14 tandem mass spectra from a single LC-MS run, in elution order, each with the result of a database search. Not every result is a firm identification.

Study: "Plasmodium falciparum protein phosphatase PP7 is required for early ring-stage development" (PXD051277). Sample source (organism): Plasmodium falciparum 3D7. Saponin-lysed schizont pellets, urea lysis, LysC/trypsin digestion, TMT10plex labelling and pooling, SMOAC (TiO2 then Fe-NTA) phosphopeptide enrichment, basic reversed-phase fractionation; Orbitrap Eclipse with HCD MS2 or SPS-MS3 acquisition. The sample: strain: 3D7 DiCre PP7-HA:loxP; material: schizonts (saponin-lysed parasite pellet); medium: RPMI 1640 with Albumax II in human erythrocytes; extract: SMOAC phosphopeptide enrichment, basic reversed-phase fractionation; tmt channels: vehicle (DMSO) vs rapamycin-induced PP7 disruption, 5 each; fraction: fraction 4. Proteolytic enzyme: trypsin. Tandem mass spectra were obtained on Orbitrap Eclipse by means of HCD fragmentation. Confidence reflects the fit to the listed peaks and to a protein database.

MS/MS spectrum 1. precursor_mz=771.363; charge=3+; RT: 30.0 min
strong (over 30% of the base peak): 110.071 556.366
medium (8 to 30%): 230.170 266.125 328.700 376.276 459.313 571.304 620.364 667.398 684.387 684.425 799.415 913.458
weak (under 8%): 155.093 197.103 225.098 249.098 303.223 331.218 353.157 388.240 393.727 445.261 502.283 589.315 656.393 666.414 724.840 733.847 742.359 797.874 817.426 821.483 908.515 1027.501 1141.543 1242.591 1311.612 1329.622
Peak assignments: 376.276 y1 +K[+229.1629] | 620.364 y3 +PM[+15.9949] | 331.218 b1 +[+229.1629]-T | 388.240 b2 +G | 445.261 b3 +G | 502.283 b4 +G | 459.313 y2-CH4SO | 556.366 y3-CH4SO | 684.425 y4-CH4SO | 821.483 y5-CH4SO | 908.515 y6-CH4SO | 571.304 b5-H3PO4 | 684.387 b6-H3PO4 | 799.415 b7-H3PO4 | 913.458 b8-H3PO4 | 1027.501 b9-H3PO4 | 1141.543 b10-H3PO4 | 1242.591 b11-H3PO4 | 1329.622 b12-H3PO4 | 733.847 b13-H3PO4++ | 797.874 b14-H3PO4++ | 303.223 a1 | 197.103 int(SH-CO) | 225.098 int(SH) | 266.125 int(HQ) | 353.157 int(SHQ) | 110.071 immonium H | 230.170 whole tag
Proposed peptide: [+229.1629]-TGGGS[+79.9663]LDNNNTSHQPM[+15.9949]K[+229.1629]
Confidence: likely
Alternative assignments: [+229.1629]-TGGGSLDNNNT[+79.9663]SHQPM[+15.9949]K[+229.1629] (unlikely); [+229.1629]-TGGGSLDNNNTS[+79.9663]HQPM[+15.9949]K[+229.1629] (unlikely)
Too few site-determining ions to place the modification firmly.
Protein match: Chromodomain-helicase-DNA-binding protein 1 homolog, putative (PF3D7_1023900, Q8IJG6)
Protein's organism: Plasmodium falciparum

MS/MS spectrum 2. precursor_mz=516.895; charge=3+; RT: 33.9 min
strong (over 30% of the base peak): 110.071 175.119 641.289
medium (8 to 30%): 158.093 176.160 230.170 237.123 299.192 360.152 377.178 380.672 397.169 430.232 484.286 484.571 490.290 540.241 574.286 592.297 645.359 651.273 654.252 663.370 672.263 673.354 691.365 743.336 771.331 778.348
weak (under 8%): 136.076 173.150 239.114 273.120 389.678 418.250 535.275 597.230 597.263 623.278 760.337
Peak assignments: 175.119 y1 +R | 377.178 y3 +SD | 540.241 y4 +Y | 641.289 y5 +T | 778.348 y6 +H | 389.678 y6++ | 397.169 b1 +[+229.1629]-S[+79.9663] | 672.263 b4 +MSG | 771.331 b5 +V | 158.093 y1-NH3 | 273.120 y2-NH3 | 360.152 y3-NH3 | 623.278 y5-H2O | 760.337 y6-H2O | 380.672 y6-H2O++ | 430.232 b2-H3PO4 | 597.230 b3-H2O | 574.286 b4-H3PO4 | 654.252 b4-H2O | 673.354 b5-H3PO4 | 743.336 a5 | 239.114 int(HT) | 110.071 immonium H | 136.076 immonium Y | 230.170 whole tag
Proposed peptide: [+229.1629]-S[+79.9663]MSGVHTYSDR
Confidence: confident
Alternative assignments: nothing close
Elemental formula: C58[13C]4H99N17[15N]O24PS
Calculated monoisotopic mass: 1547.6642 Da
Protein match: Regulator of chromosome condensation, putative (PF3D7_0418600, Q8I1Q1)
Protein's organism: Plasmodium falciparum

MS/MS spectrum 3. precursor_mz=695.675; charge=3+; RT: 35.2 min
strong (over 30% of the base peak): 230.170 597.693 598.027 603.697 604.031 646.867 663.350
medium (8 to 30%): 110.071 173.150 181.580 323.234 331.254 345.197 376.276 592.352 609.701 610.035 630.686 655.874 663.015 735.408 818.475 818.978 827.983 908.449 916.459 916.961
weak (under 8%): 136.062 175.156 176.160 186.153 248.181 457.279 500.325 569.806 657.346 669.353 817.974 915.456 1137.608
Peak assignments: 376.276 y1 +K[+229.1629] | 735.408 y4 +TEE | 345.197 b1 +[+229.1629]-D | 1137.608 b6-H3PO4 | 663.015 precursor-H3PO4+++ | 110.071 immonium H | 230.170 whole tag
Proposed peptide: [+229.1629]-DK[+229.1629]HS[+79.9663]NDDTEEK[+229.1629]
Confidence: probable
Alternative assignments: nothing close
Elemental formula: C75[13C]12H141N19[15N]3O34P
Calculated monoisotopic mass: 2084.0032 Da
Protein match: Malaria antigen (PF3D7_1325400, Q8IE65)
Protein's organism: Plasmodium falciparum

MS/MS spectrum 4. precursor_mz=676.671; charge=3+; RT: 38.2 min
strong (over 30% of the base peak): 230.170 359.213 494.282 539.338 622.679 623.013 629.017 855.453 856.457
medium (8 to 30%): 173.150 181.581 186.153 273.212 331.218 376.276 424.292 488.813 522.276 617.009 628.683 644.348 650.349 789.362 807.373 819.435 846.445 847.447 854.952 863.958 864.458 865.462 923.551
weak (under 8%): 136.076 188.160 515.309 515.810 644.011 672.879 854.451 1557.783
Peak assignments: 376.276 y1 +K[+229.1629] | 424.292 y3++ +NK[+229.1629] | 488.813 y4++ +E | 539.338 y5++ +T | 359.213 b1 +[+229.1629]-E | 522.276 b2 +Y | 331.218 a1 | 494.282 a2 | 644.011 precursor-H3PO4+++ | 136.076 immonium Y | 230.170 whole tag
Proposed peptide: [+229.1629]-EYM[+15.9949]S[+79.9663]DTENK[+229.1629]K[+229.1629]
Confidence: probable
Alternative assignments: nothing close
Elemental formula: C75[13C]12H142N16[15N]3O31PS
Calculated monoisotopic mass: 2026.9891 Da
Protein match: F-box domain-containing protein (PF3D7_0619700, C6KT37)
Protein's organism: Plasmodium falciparum

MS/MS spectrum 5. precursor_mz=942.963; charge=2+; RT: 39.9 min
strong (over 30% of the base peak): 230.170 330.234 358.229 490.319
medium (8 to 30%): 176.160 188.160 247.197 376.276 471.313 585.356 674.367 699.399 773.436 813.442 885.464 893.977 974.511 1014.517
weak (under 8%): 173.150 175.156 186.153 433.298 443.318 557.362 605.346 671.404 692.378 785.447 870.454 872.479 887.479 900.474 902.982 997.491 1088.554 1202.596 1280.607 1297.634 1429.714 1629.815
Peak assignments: 376.276 y1 +K[+229.1629] | 433.298 y2 +G | 490.319 y3 +G | 605.346 y4 +D | 358.229 b1 +[+229.1629]-Q | 471.313 b2 +L | 585.356 b3 +N | 699.399 b4 +N | 813.442 b5 +N | 900.474 b6 +S | 1014.517 b7 +N | 674.367 y5-H3PO4 | 773.436 y6-H3PO4 | 887.479 y7-H3PO4 | 974.511 y8-H3PO4 | 1088.554 y9-H3PO4 | 1202.596 y10-H3PO4 | 1429.714 y12-H3PO4 | 997.491 b7-NH3 | 1297.634 b10-H3PO4 | 330.234 a1 | 443.318 a2 | 557.362 a3 | 671.404 a4 | 785.447 a5 | 872.479 a6 | 893.977 precursor-H3PO4++ | 230.170 whole tag
Proposed peptide: [+229.1629]-QLNNNSNVS[+79.9663]DGGK[+229.1629]
Confidence: confident
Alternative assignments: nothing close
Elemental formula: C68[13C]8H128N21[15N]2O30P
Calculated monoisotopic mass: 1883.9144 Da
Protein match: Pre-mRNA-splicing factor CWC2, putative (PF3D7_0515000, Q8I3V8)
Protein's organism: Plasmodium falciparum

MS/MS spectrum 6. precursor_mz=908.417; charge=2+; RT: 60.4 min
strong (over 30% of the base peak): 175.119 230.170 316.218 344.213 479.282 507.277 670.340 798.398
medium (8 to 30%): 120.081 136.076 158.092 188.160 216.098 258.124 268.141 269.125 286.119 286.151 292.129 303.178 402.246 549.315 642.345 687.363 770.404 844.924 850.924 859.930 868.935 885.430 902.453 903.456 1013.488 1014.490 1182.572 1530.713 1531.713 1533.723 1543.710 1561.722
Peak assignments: 175.119 y1 +R | 303.178 y2 +Q | 402.246 y3 +V | 549.315 y4 +F | 344.213 b1 +[+229.1629]-N | 507.277 b2 +Y | 670.340 b3 +Y | 798.398 b4 +Q | 885.430 b5 +S | 1013.488 b6 +Q | 158.092 y1-NH3 | 286.151 y2-NH3 | 316.218 a1 | 479.282 a2 | 642.345 a3 | 770.404 a4 | 216.098 int(QS) | 292.129 int(YQ) | 120.081 immonium F | 136.076 immonium Y | 230.170 whole tag
Proposed peptide: [+229.1629]-NYYQSQSS[+79.9663]FVQR
Confidence: possible
Alternative assignments: [+229.1629]-NYYQSQS[+79.9663]SFVQR (possible)
Too few site-determining ions to place the modification firmly.
Protein match: Rhomboid-like protease (PF3D7_1114100.2, A0A143ZYK6)
Protein's organism: Plasmodium falciparum

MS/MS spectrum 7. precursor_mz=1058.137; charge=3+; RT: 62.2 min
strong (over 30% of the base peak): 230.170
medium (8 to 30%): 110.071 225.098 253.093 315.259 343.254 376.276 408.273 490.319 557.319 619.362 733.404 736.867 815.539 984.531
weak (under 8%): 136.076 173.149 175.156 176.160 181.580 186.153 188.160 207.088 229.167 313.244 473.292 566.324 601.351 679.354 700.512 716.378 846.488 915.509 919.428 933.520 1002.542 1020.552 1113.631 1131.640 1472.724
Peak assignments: 376.276 y1 +K[+229.1629] | 490.319 y2 +N | 619.362 y3 +E | 733.404 y4 +N | 846.488 y5 +I | 933.520 y6 +S | 343.254 b1 +[+229.1629]-I | 700.512 b2 +K[+229.1629] | 815.539 b3 +D | 408.273 b3++ | 473.292 y2-NH3 | 601.351 y3-H2O | 716.378 y4-NH3 | 915.509 y6-H2O | 1002.542 y7-H3PO4 | 1113.631 b6-H3PO4 | 557.319 b6-H3PO4++ | 679.354 b8-H3PO4++ | 1472.724 b9-H3PO4 | 736.867 b9-H3PO4++ | 919.428 b12-H3PO4++ | 315.259 a1 | 225.098 int(DH-CO) | 253.093 int(DH) | 110.071 immonium H | 136.076 immonium Y | 230.170 whole tag
Proposed peptide: [+229.1629]-IK[+229.1629]DS[+79.9663]NDEDDSYDHS[+79.9663]SINENK[+229.1629]
Confidence: unlikely
Alternative assignments: [+229.1629]-IK[+229.1629]DS[+79.9663]NDEDDSYDHSS[+79.9663]INENK[+229.1629] (unlikely); [+229.1629]-IK[+229.1629]DS[+79.9663]NDEDDS[+79.9663]YDHSSINENK[+229.1629] (unlikely); [+229.1629]-IK[+229.1629]DS[+79.9663]NDEDDSY[+79.9663]DHSSINENK[+229.1629] (unlikely)
Too few site-determining ions to place the modification firmly.
Protein match: Transcription elongation factor SPT6, putative (PF3D7_1406200, Q8IM32)
Protein's organism: Plasmodium falciparum

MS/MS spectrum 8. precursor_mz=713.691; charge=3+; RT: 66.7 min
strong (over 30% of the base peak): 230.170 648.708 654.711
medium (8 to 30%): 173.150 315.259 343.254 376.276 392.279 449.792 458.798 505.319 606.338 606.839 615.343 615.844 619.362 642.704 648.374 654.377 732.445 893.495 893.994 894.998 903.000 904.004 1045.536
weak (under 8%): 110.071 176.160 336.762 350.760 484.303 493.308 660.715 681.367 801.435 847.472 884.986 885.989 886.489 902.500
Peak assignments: 376.276 y1 +K[+229.1629] | 505.319 y2 +E | 619.362 y3 +N | 732.445 y4 +I | 847.472 y5 +D | 343.254 b1 +[+229.1629]-I | 350.760 b2++ +K[+229.1629] | 1045.536 y7-H3PO4 | 392.279 b3-H3PO4++ | 449.792 b4-H3PO4++ | 315.259 a1 | 230.170 whole tag
Proposed peptide: [+229.1629]-IK[+229.1629]T[+79.9663]DS[+79.9663]EDINEK[+229.1629]
Confidence: confident
Alternative assignments: nothing close
Elemental formula: C77[13C]12H152N17[15N]3O35P2
Calculated monoisotopic mass: 2138.0518 Da
Protein match: Poly(A) RNA polymerase mitochondrial-like central palm domain-containing protein (PF3D7_1227400, Q8I5E4)
Protein's organism: Plasmodium falciparum

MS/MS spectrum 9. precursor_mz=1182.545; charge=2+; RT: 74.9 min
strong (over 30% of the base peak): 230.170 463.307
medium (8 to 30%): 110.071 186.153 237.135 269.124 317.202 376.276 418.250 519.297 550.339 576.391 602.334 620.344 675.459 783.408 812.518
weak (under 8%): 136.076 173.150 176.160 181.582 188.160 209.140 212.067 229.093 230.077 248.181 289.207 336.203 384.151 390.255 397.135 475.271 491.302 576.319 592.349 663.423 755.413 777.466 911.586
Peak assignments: 376.276 y1 +K[+229.1629] | 463.307 y2 +S | 550.339 y3 +S | 663.423 y4 +I | 777.466 y5 +N | 317.202 b1 +[+229.1629]-S | 418.250 b2 +T | 519.297 b3 +T | 620.344 b4 +T | 783.408 b5 +Y | 602.334 b4-H2O | 289.207 a1 | 390.255 a2 | 491.302 a3 | 592.349 a4 | 755.413 a5 | 136.076 immonium Y | 230.170 whole tag
Proposed peptide: [+229.1629]-STTTYT[+79.9663]SEDEYNISSK[+229.1629]
Confidence: possible
Alternative assignments: [+229.1629]-STTTYTS[+79.9663]EDEYNISSK[+229.1629] (possible); [+229.1629]-STTTYTSEDEY[+79.9663]NISSK[+229.1629] (unlikely)
Too few site-determining ions to place the modification firmly.
Protein match: Ribosome quality control complex subunit 2 (PF3D7_1202600, A0A144A0J9)
Protein's organism: Plasmodium falciparum

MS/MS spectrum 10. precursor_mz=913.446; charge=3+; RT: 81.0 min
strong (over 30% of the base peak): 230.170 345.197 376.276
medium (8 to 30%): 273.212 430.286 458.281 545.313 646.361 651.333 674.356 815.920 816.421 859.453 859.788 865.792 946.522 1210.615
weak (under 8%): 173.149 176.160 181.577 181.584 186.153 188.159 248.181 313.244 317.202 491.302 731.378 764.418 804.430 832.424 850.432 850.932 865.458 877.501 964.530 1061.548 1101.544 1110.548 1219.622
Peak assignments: 376.276 y1 +K[+229.1629] | 491.302 y2 +D | 651.333 y3 +C[+57.0215] | 764.418 y4 +I | 877.501 y5 +L | 345.197 b1 +[+229.1629]-D | 458.281 b2 +I | 545.313 b3 +S | 674.356 b4 +E | 731.378 b5 +G | 832.424 b6 +T | 946.522 y6-H3PO4 | 1061.548 y7-H3PO4 | 317.202 a1 | 430.286 a2 | 646.361 a4 | 804.430 a6 | 230.170 whole tag
Proposed peptide: [+229.1629]-DISEGTM[+15.9949]NK[+229.1629]EDS[+79.9663]LIC[+57.0215]DK[+229.1629]
Confidence: confident
Alternative assignments: nothing close
Elemental formula: C102[13C]12H192N24[15N]3O43PS2
Calculated monoisotopic mass: 2737.3160 Da
Protein match: Ubiquitin-like protein, putative (PF3D7_1132000, Q8II45)
Protein's organism: Plasmodium falciparum

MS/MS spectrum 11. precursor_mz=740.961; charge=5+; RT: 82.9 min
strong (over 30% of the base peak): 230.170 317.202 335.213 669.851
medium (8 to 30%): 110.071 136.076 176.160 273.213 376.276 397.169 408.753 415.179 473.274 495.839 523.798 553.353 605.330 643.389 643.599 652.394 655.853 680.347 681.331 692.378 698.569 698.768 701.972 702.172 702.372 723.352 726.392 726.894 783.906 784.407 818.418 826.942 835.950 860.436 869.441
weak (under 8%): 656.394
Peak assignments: 376.276 y1 +K[+229.1629] | 495.839 y5++ | 553.353 y6++ +D | 408.753 b3++ +[+229.1629]-NK[+229.1629]D | 473.274 b4++ +E | 523.798 b5++ +T | 605.330 b6++ +Y | 669.851 b7++ +E | 726.392 b8++ +I | 783.906 b9++ +D | 656.394 y8-H3PO4++ | 818.418 b10-H3PO4++ | 110.071 immonium H | 136.076 immonium Y | 230.170 whole tag | 726.894 b8++ isotope | 784.407 b9++ isotope
Proposed peptide: [+229.1629]-NK[+229.1629]DETYEIDS[+79.9663]TVENDS[+79.9663]HDGSLK[+229.1629]K[+229.1629]
Confidence: likely
Alternative assignments: [+229.1629]-NK[+229.1629]DETYEIDST[+79.9663]VENDS[+79.9663]HDGSLK[+229.1629]K[+229.1629] (unlikely); [+229.1629]-NK[+229.1629]DETYEIDS[+79.9663]TVENDSHDGS[+79.9663]LK[+229.1629]K[+229.1629] (unlikely); [+229.1629]-NK[+229.1629]DETYEIDS[+79.9663]T[+79.9663]VENDSHDGSLK[+229.1629]K[+229.1629] (unlikely)
Too few site-determining ions to place the modification firmly.
Protein match: Pre-mRNA-processing-splicing factor 8, putative (PF3D7_0405400, Q8I1X5)
Protein's organism: Plasmodium falciparum

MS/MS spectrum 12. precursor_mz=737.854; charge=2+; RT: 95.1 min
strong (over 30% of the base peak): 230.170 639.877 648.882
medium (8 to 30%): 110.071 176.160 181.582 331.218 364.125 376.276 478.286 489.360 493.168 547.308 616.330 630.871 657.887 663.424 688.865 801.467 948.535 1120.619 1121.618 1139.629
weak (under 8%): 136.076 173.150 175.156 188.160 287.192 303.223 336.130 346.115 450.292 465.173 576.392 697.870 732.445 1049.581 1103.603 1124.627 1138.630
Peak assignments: 376.276 y1 +K[+229.1629] | 489.360 y2 +L | 576.392 y3 +S | 663.424 y4 +S | 331.218 b1 +[+229.1629]-T | 478.286 b2 +F | 732.445 y5-H3PO4 | 547.308 b3-H3PO4 | 303.223 a1 | 450.292 a2 | 688.865 precursor-H3PO4++ | 230.170 whole tag
Proposed peptide: [+229.1629]-TFS[+79.9663]S[+79.9663]SSLK[+229.1629]
Confidence: probable
Alternative assignments: [+229.1629]-TFS[+79.9663]SS[+79.9663]SLK[+229.1629] (unlikely)
Too few site-determining ions to place the modification firmly.
Elemental formula: C53[13C]8H103N11[15N]2O24P2
Calculated monoisotopic mass: 1473.6923 Da
Protein match: Phosphatidylinositol 4-phosphate 5-kinase (PIP5K, Q8I239)
Protein's organism: Plasmodium falciparum

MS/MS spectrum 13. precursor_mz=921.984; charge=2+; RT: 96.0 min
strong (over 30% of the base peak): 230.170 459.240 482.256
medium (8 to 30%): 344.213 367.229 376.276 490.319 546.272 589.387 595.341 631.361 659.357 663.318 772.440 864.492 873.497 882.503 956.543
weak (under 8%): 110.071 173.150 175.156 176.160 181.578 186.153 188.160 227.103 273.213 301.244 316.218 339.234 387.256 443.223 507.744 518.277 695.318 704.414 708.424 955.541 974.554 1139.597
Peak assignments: 376.276 y1 +K[+229.1629] | 490.319 y2 +N | 589.387 y3 +V | 704.414 y4 +D | 344.213 b1 +[+229.1629]-N | 459.240 b2 +D | 546.272 b3 +S | 659.357 b4 +I | 772.440 b5 +I | 316.218 a1 | 518.277 a3 | 631.361 a4 | 230.170 whole tag
Proposed peptide: [+229.1629]-NDSIISS[+79.9663]LDVNK[+229.1629]
Confidence: possible
Alternative assignments: [+229.1629]-NDSIIS[+79.9663]SLDVNK[+229.1629] (possible)
Too few site-determining ions to place the modification firmly.
Protein match: Zinc finger protein, putative (PF3D7_1008100, Q8IJW2)
Protein's organism: Plasmodium falciparum

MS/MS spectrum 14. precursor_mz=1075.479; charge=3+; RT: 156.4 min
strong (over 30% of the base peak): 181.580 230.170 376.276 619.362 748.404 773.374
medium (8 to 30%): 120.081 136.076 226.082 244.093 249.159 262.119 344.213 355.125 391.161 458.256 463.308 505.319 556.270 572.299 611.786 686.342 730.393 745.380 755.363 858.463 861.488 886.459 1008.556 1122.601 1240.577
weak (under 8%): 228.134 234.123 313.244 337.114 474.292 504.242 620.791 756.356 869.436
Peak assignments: 376.276 y1 +K[+229.1629] | 505.319 y2 +E | 619.362 y3 +N | 748.404 y4 +E | 861.488 y5 +I | 1008.556 y6 +F | 1122.601 y7 +N | 344.213 b1 +[+229.1629]-N | 458.256 b2 +N | 572.299 b3 +N | 686.342 b4 +N | 773.374 b5 +S | 886.459 b6 +I | 730.393 y4-H2O | 755.363 b5-H2O | 869.436 b6-NH3 | 745.380 a5 | 858.463 a6 | 226.082 int(NE-H2O) | 228.134 int(LN) | 234.123 int(FN-CO) | 244.093 int(NE) | 262.119 int(FN) | 391.161 int(NEF) | 504.242 int(LNEF) | 120.081 immonium F | 136.076 immonium Y | 230.170 whole tag
Proposed peptide: [+229.1629]-NNNNSIS[+79.9663]S[+79.9663]SEYLNEFNFIENEK[+229.1629]
Confidence: unlikely
Alternative assignments: [+229.1629]-NNNNSIS[+79.9663]SS[+79.9663]EYLNEFNFIENEK[+229.1629] (unlikely); [+229.1629]-NNNNSISS[+79.9663]S[+79.9663]EYLNEFNFIENEK[+229.1629] (unlikely); [+229.1629]-NNNNSIS[+79.9663]SSEY[+79.9663]LNEFNFIENEK[+229.1629] (unlikely)
Too few site-determining ions to place the modification firmly.
Protein match: HECT-type E3 ubiquitin transferase (PF3D7_0704600, C0H4K6)
Protein's organism: Plasmodium falciparum